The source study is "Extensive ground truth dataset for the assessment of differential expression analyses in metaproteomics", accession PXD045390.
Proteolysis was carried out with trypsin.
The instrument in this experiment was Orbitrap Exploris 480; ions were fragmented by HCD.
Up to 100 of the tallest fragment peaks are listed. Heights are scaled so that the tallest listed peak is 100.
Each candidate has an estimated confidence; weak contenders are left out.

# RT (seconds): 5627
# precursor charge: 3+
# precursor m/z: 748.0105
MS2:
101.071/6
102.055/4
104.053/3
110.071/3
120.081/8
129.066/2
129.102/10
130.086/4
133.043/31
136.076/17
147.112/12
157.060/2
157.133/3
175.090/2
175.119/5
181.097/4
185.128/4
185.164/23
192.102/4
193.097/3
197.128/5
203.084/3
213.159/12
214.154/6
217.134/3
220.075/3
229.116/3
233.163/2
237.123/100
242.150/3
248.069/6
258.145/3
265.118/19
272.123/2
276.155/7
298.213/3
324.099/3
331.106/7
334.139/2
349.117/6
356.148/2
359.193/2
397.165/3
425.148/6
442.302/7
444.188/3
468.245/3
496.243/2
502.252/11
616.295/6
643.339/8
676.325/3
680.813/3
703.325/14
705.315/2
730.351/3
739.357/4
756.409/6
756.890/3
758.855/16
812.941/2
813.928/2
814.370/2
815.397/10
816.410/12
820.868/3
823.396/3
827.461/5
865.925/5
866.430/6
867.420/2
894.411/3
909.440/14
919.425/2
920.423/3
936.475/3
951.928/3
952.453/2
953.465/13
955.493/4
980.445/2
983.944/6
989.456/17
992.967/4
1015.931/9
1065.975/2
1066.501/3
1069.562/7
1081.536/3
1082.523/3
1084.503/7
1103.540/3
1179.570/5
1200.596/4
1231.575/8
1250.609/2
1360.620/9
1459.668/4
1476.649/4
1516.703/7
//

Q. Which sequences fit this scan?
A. TYC[+57.0215]STLGVEFMHISNPEEK
Posterior probability: 99%

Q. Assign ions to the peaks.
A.
102.06,Imm-E
104.05,Imm-M
110.07,Imm-H
120.08,Imm-F
129.10,y1-H2O
130.09,y1-NH3
133.04,Imm-C(cam)
136.08,Imm-Y
147.11,y1
220.08,internal-C[+57.0215]S-CO
229.12,internal-VE
237.12,a2
248.07,internal-C[+57.0215]S
258.15,y2-H2O
265.12,b2
276.16,y2
324.10,internal-YC[+57.0215]
331.11,internal-C[+57.0215]ST-H2O
349.12,internal-C[+57.0215]ST
359.19,internal-STLG
425.15,b3
502.25,y4
616.30,y5
680.81,y11^2
703.33,y6
730.35,y12^2
758.86,y13^2
815.40,y14^2
816.41,y7
865.93,y15^2
866.43,y15^2 isotope
909.44,y16^2
919.43,b16^2
953.47,y8
980.45,y17-H2O^2
983.94,b17^2
989.46,y17^2
1066.50,y9-H2O
1084.50,y9
1231.58,y10
1360.62,y11
1516.70,y13

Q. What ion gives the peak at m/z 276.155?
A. The peak at m/z 276.155 is the ion y2, which here means the last 2 residues (EK), charge 1+.

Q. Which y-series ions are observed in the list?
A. y1, y2, y4, y5, y6, y7, y8, y9, y10, y11, y12, y13, y14, y15, y16 and y17.

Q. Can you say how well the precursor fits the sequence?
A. The error is +0.7 ppm relative to the theoretical m/z of 748.0100.

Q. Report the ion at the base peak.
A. The identity of the m/z 237.123 peak is a2: the first 2 residues (TY), charge 1+, minus CO.